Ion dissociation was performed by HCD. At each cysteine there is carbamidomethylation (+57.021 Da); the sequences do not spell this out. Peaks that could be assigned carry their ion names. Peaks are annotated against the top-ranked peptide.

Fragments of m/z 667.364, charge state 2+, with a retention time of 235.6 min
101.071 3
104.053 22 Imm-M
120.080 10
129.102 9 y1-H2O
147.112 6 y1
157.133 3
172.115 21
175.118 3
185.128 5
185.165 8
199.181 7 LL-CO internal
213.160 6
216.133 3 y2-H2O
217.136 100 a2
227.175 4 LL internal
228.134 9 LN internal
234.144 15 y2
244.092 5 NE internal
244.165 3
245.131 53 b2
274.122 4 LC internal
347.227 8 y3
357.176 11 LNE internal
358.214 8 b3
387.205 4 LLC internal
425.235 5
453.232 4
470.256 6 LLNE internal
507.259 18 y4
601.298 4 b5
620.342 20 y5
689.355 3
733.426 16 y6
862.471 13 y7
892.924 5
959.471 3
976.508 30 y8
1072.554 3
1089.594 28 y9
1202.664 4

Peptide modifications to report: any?
No, none to report.

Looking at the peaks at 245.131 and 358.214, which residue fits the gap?
The step is 113.083; leucine or isoleucine (L/I) has residue mass 113.084 and matches it.

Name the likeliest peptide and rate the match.
MLLNELLCISK
Match confidence: 0.99
Other candidates: nothing close

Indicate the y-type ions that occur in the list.
y1, y2, y3, y4, y5, y6, y7, y8 and y9.

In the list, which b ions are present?
b2, b3 and b5.